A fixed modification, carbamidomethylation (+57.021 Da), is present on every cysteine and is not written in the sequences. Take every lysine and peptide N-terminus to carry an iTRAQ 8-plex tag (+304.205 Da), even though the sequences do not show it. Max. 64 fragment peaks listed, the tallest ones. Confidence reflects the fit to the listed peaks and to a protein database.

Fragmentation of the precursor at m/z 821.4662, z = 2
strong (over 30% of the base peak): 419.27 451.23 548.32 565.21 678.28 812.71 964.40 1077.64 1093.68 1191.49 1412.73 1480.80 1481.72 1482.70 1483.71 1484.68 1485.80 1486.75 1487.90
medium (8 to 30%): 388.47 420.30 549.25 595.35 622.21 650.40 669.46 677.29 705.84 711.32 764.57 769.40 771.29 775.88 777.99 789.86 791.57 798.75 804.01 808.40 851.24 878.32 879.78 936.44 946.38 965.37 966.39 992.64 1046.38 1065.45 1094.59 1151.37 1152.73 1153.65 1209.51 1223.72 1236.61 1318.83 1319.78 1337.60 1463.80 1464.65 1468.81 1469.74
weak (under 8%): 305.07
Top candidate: NACNSIINK 0.99
Mods: only the fixed ones | Formula: C55[13C]14H120N20[15N]2O21S | Monoisotopic mass: 1640.9129 Da | Mass error: +3.0 ppm | Share of listed intensity explained: 38% | Bonds covered: 8 of 8 | From protein: DNA-directed RNA polymerase II subunit RPB11 (RPB11, P38902) | Position in protein: 89-97 | Taxon: Saccharomyces cerevisiae | Observed mass: 1640.918 Da | Residues the ladder does not order: none
What each peak is:
y1 451.23
y2 565.21
y3 678.28
y4 791.57
y5 878.32
y6 992.64
y7 1152.73
y8 1223.72
b1 419.27
b3 650.40
b5 851.24
b6 964.40
b7 1077.64
b8 1191.49
b6-H2O 946.38
a3 622.21
a6 936.44
p-H2O(2+) 812.71
b1 M+1 420.30
b6 M+1 965.37
y7 M+1 1153.65

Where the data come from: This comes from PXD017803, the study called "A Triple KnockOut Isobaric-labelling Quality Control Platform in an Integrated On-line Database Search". Sample from Saccharomyces cerevisiae. Protease: trypsin. Precursor fragmentation: CID. Fragment tolerance: 0.5 m/z.